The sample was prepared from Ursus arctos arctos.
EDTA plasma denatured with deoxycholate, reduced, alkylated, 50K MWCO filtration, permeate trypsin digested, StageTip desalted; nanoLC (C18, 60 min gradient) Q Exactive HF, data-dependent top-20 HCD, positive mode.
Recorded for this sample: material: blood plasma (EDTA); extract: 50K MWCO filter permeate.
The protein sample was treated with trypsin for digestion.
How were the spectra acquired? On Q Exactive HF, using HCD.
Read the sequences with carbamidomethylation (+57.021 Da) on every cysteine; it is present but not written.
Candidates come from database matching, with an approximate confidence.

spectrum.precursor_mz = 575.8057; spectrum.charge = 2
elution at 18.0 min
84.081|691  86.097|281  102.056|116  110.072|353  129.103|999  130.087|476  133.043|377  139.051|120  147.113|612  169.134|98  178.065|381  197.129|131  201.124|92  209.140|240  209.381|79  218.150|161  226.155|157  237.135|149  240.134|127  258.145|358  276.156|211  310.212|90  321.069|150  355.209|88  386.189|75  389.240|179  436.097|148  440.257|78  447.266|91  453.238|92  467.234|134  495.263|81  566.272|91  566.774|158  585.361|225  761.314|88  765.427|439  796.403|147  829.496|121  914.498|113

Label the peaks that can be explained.
  147.113 y1 +K
  218.150 y2 +A
  355.209 y3 +H
  765.427 y7
  447.266 y8(2+) +K
  386.189 b3 +CPK
  796.403 b7
  467.234 b8(2+) +H
  129.103 y1-H2O
  130.087 y1-NH3
  201.124 y2-NH3
  133.043 a1
  84.081 immonium K-NH3
  86.097 immonium L/I
  102.056 immonium E
  110.072 immonium H

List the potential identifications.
{"CPKPEIAHAK": "99%"}

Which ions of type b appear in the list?
b3, b7 and b8.

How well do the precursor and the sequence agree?
The computed m/z is 575.8055; the error is therefore +0.3 ppm.

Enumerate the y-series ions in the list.
y1, y2, y3, y7 and y8.

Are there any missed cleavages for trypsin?
No.